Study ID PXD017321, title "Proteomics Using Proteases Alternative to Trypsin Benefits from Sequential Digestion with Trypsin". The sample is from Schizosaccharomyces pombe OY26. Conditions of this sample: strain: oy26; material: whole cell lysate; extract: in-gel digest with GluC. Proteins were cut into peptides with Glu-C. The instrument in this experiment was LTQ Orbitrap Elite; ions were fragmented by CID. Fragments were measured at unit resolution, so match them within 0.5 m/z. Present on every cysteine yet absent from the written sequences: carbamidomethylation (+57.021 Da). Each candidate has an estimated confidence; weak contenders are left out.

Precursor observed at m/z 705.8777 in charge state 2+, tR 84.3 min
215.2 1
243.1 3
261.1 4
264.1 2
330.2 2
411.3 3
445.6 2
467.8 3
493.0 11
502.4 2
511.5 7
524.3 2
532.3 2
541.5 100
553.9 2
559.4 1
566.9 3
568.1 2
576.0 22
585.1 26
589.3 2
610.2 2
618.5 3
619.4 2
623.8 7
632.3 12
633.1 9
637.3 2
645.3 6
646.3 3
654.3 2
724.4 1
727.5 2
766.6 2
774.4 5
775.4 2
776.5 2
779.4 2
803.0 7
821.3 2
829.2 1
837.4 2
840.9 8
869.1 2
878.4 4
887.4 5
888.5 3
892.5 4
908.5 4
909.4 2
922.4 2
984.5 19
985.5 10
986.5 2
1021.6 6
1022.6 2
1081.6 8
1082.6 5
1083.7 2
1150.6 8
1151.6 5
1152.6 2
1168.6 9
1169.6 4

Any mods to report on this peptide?
No modifications to list.

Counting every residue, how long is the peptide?
The peptide is 12 residues long.

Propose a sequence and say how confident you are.
LESPPIERVELE
Certainty: 0.99
Next best: none found

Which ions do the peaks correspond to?
261.1: y2 | 493.0: y8++ | 524.3: b5 | 532.3: y9-H2O++ | 541.5: y9++ | 576.0: b10++ or y10-H2O++ | 585.1: y10++ | 632.3: b11++ | 637.3: b6 | 645.3: y5 | 774.4: y6 | 775.4: y6 isotope | 887.4: y7 | 888.5: y7 isotope | 984.5: y8 | 985.5: y8 isotope | 1021.6: b9 | 1022.6: b9 isotope | 1081.6: y9 | 1082.6: y9 isotope | 1168.6: y10 | 1169.6: y10 isotope

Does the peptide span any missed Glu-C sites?
Yes: after E2, E7 and E10 (3 in all).